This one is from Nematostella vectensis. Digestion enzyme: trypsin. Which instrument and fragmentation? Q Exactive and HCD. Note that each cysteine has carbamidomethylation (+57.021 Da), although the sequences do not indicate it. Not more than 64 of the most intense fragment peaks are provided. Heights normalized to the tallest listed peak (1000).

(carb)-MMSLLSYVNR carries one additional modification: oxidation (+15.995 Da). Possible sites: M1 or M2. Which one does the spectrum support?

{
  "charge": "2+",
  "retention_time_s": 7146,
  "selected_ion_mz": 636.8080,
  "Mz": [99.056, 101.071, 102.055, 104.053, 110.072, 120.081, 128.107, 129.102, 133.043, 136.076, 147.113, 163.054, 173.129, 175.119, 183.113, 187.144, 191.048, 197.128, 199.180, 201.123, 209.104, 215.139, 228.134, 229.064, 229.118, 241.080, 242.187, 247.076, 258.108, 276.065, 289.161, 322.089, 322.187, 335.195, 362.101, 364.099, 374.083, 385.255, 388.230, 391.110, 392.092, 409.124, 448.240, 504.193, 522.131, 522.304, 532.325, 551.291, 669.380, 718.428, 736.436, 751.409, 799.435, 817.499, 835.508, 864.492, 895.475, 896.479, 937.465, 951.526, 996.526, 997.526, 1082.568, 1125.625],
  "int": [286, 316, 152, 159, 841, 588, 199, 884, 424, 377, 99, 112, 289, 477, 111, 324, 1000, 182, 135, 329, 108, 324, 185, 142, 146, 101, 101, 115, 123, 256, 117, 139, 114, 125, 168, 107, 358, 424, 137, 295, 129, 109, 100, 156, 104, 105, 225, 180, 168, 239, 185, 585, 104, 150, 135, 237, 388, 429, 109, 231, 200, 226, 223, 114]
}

Ion evidence (b1 at 191.048 and y9 at 1082.568) fits M1, not M2. The modification is on M1: (carb)-M(ox)MSLLSYVNR.

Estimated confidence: 90%
Peak identities: 104.053 -> imm. M; 136.076 -> imm. Y; 163.054 -> a1; 175.119 -> y1; 191.048 -> b1; 289.161 -> y2; 322.089 -> b2; 388.230 -> y3; 391.110 -> b3-H2O; 409.124 -> b3; 504.193 -> b4-H2O; 551.291 -> y4; 751.409 -> y6; 864.492 -> y7; 951.526 -> y8; 1082.568 -> y9